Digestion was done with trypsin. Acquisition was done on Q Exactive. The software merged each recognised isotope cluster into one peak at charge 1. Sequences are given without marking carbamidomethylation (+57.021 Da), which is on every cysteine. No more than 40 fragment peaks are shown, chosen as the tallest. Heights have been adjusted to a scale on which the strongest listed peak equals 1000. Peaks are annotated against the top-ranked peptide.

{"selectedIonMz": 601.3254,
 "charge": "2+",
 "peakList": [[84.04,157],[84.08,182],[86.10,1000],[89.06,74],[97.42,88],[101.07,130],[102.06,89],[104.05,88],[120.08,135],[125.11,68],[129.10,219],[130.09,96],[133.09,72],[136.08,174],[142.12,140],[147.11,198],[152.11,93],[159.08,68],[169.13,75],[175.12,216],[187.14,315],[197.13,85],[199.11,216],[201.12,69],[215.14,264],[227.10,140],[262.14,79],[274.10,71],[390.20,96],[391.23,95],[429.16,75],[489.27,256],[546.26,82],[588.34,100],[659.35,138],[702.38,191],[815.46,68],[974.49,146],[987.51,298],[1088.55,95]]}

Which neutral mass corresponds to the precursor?
It is 1200.636 Da, since (m/z − 1.00728) × 2 gives that value.

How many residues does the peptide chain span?
The peptide is 11 residues long.

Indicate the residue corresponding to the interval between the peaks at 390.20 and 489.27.
It works out to 99.07, which fits valine (V) (residue mass 99.07).

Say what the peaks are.
mz,ion
147.11,y1
262.14,y2
390.20,y3
489.27,y4
588.34,y5
702.38,y6
815.46,y7
987.51,y9
1088.55,y10
215.14,b2
129.10,y1-H2O
130.09,y1-NH3
197.13,b2-H2O
187.14,a2
159.08,int(TG)
274.10,int(TGD)
84.04,Q-NH3 immonium
84.08,K-NH3 immonium
86.10,L/I immonium
101.07,Q immonium

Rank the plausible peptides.
LTGDLNVVQDK
Confidence in the match: confident, 99%

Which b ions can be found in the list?
b2.

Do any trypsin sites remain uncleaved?
Zero.